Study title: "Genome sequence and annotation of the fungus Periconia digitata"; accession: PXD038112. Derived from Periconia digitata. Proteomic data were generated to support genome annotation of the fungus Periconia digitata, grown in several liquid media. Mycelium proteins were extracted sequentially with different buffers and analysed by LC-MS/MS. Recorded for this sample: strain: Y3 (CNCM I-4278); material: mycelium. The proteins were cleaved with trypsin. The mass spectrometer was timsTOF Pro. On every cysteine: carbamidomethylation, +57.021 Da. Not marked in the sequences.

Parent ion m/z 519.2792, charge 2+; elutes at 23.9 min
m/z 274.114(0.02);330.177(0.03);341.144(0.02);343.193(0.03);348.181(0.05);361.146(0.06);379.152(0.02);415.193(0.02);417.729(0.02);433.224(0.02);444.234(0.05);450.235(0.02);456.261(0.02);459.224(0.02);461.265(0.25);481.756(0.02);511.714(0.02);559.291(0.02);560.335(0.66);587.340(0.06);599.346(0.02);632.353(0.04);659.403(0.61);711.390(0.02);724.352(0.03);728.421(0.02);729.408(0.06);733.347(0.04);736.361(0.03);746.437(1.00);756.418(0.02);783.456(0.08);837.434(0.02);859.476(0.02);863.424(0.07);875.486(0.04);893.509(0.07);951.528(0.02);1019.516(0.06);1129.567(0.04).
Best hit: SGFSVVLNSK
Match confidence: very high
Mods: none; Elemental formula: C46H76N12O15; Theoretical neutral mass: 1036.5553 Da; Matched intensity: 79%; From protein: XPG-I domain-containing protein (PDIGIT_LOCUS14459, A0A9W4USB8); Organism: Periconia digitata
Annotated peaks: 274.114 (b3-H2O); 330.177 (y3-H2O); 348.181 (y3); 361.146 (b4-H2O); 379.152 (b4); 444.234 (y4-NH3); 461.265 (y4); 559.291 (b6-H2O); 560.335 (y5); 659.403 (y6); 728.421 (y7-H2O); 729.408 (y7-NH3); 746.437 (y7); 875.486 (y8-H2O); 893.509 (y8)